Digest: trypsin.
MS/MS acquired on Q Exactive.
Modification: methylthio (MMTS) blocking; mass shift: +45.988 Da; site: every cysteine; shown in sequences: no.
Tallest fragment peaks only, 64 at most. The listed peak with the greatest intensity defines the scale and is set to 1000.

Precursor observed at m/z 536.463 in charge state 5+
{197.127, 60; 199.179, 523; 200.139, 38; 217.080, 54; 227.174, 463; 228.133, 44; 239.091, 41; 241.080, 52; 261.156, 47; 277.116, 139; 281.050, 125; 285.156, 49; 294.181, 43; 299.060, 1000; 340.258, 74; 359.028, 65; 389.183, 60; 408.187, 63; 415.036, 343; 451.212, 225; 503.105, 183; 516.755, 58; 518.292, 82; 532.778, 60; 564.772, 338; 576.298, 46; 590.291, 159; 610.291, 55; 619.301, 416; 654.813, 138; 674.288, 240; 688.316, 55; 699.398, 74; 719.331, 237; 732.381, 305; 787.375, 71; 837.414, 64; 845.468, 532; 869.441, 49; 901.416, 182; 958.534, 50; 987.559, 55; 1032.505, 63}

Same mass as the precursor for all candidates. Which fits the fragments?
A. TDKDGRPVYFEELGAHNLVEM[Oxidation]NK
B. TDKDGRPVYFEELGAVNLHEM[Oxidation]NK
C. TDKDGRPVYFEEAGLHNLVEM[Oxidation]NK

(B)
Matched b and y ions per candidate: 10 for A, 14 for B and 9 for C.

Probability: 0.99
Assigned peaks:
- 564.772: y10^2
- 674.288: y5
- 719.331: b12^2
- 451.212: y7^2
- 901.416: y7
- 590.291: b10^2
- 654.813: b11^2
- 787.375: y6
- 837.414: y7-CH4SO
- 408.187: y3
- 1032.505: b9
- 532.778: y10-CH4SO^2
- 516.755: b9^2
- 610.291: y5-CH4SO
- 217.080: b2
- 285.156: internal AVN
- 869.441: b8
- 261.156: y2
- 228.133: internal GAV